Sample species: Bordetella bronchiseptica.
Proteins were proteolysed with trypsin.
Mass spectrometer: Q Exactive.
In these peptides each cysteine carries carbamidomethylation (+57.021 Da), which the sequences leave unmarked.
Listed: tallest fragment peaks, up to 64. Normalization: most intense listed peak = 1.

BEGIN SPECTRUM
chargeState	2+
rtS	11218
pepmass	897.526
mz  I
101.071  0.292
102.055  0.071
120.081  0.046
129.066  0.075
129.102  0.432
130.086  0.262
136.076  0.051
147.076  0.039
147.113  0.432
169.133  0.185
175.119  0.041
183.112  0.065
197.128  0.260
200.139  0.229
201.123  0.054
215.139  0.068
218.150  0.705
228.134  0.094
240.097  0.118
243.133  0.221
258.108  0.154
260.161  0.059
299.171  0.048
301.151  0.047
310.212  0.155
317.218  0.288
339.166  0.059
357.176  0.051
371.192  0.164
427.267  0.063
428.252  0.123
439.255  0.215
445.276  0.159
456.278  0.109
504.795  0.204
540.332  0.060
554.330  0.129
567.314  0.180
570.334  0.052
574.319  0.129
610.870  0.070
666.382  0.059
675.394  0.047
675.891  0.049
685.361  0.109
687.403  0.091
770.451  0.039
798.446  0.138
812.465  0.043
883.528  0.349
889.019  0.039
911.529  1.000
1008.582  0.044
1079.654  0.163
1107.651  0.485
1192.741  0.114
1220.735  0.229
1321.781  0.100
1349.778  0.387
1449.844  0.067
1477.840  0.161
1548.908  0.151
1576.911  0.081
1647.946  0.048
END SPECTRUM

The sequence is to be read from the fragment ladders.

For the precursor at m/z 897.526 in charge state 2+, the neutral mass is 1793.037 Da.

y fragments, read from the C-terminus, starting with one water and one proton (19.018):
y1 147.113: +128.095 = K
y2 218.150: +71.037 = A
y3 317.218: +99.068 = V
y4 445.276: +128.058 = Q
y5 574.319: +129.043 = E
y6 687.403: +113.084 = L/I
y8 883.528: +196.125 = a gap, perhaps P + V
Going from the last y ion to the whole peptide (MH+): 910.52 = an open gap

b series, N-terminal residue first, counted from a proton (1.007):
b(n) 301.151: +300.144 = an open gap
b(n) 570.334: +269.183 = a gap, perhaps L/I + R
b(n) 685.361: +115.027 = D
b(n) 798.446: +113.085 = L/I
b(n) 911.529: +113.083 = L/I
b(n) 1008.582: +97.053 = P
b(n) 1107.651: +99.069 = V
b(n) 1220.735: +113.084 = L/I
b(n) 1349.778: +129.043 = E
b(n) 1477.840: +128.062 = Q
b(n) 1576.911: +99.071 = V
b(n) 1647.946: +71.035 = A
What remains between the final b ion and the whole peptide (MH+, less water)? 128.09 = K

Sequence with mass gaps: [gap 300.144][gap 269.183]DLLPVLEQVAK. Leu and Ile weigh the same, so both are written L.

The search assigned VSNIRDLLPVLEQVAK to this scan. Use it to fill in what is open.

VSN weighs 300.143, for the gap of 300.144.
IR weighs 269.185, for the gap of 269.183.
Peptide mass: 1793.041 Da (calculated).

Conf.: high, 99%
Peak identities: 147.11 y(1); 218.15 y(2); 317.22 y(3); 445.28 y(4); 574.32 y(5); 687.40 y(6); 883.53 y(8); 301.15 b(3); 570.33 b(5); 685.36 b(6); 798.45 b(7); 911.53 b(8); 1008.58 b(9); 504.80 b(9)^2; 1107.65 b(10); 554.33 b(10)^2; 1220.74 b(11); 610.87 b(11)^2; 1349.78 b(12); 675.39 b(12)^2; 1477.84 b(13); 1576.91 b(14); 1647.95 b(15); 129.10 y(1)-H2O; 130.09 y(1)-NH3; 200.14 y(2)-H2O; 201.12 y(2)-NH3; 427.27 y(4)-H2O; 428.25 y(4)-NH3; 666.38 b(12)-H2O^2; 770.45 a(7); 1079.65 a(10); 1192.74 a(11); 1321.78 a(12); 1449.84 a(13); 1548.91 a(14); 889.02 p-NH3^2; 169.13 internal PV-CO; 197.13 internal PV; 215.14 internal LE-CO; 228.13 internal NI; 240.10 internal EQ-H2O; 243.13 internal LE; 258.11 internal EQ; 299.17 internal QVA; 310.21 internal LPV; 339.17 internal EQV-H2O; 357.18 internal EQV; 371.19 internal LEQ; 439.26 internal DLLP; 567.31 internal PVLEQ; 101.07 immonium Q; 102.06 immonium E; 675.89 b(12)^2 iso1